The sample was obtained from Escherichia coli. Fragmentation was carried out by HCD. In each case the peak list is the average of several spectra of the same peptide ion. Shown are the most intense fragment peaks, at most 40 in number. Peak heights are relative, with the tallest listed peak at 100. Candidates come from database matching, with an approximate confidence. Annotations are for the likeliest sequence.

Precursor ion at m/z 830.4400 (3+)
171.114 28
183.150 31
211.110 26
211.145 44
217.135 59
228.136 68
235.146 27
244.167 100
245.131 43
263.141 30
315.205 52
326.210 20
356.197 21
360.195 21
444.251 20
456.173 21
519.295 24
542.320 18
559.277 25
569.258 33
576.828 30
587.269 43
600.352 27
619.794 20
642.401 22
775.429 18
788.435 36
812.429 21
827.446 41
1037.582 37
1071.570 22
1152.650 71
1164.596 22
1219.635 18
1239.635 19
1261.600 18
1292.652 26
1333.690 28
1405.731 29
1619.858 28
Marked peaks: 775.43 = y6, 1164.60 = y9, 1292.65 = y10, 1405.73 = y11, 1619.86 = y13, 228.14 = b2, 211.11 = b2-NH3
First choice: VQQ[Deamidated]AIDTITLLQM[Oxidation]EIEELKEK (prob. 85%)
PTMs: deamidation on Q3 and oxidation on M13; Bonds covered: 6 of 20